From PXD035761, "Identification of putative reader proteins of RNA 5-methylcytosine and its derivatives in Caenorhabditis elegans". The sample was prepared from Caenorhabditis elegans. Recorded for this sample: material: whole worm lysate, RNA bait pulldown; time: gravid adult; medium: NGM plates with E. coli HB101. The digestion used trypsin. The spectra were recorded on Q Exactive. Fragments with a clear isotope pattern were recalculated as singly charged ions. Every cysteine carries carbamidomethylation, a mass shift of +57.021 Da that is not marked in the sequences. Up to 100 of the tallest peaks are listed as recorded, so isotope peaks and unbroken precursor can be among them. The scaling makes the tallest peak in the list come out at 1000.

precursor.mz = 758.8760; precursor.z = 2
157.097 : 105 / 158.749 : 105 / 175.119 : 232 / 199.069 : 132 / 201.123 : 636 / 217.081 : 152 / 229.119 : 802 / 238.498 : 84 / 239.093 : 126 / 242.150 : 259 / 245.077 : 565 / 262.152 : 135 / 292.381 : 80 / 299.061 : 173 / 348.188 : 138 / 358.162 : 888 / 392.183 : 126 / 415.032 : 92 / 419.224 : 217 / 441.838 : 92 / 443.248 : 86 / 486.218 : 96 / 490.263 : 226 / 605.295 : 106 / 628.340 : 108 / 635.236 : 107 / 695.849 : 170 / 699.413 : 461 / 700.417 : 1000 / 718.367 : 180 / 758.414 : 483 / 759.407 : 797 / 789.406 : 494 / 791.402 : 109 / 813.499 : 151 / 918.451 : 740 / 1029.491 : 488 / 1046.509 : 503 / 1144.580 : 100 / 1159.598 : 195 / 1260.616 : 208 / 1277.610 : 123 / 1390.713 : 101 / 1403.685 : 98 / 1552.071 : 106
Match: IN[Deamidated]ELQEALDAANSK
Certainty: secure, 98%
PTMs: deamidation on N2
Formula: C63H105N17O26
Calculated monoisotopic mass: 1515.7417 Da
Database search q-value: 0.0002
Organism: Caenorhabditis elegans
Observed mass: 1515.737 Da
Order not shown by the fragments: N12-K14
Identified fragments: 348.188 y3 | 419.224 y4 | 490.263 y5 | 605.295 y6 | 718.367 y7 | 789.406 y8 | 918.451 y9 | 1046.509 y10 | 1159.598 y11 | 1403.685 y13 | 229.119 b2 | 358.162 b3 | 1029.491 y10-NH3 | 201.123 a2 | 217.081 int N[Deamidated]E-CO | 242.150 int LQ | 245.077 int N[Deamidated]E | 486.218 int N[Deamidated]ELQ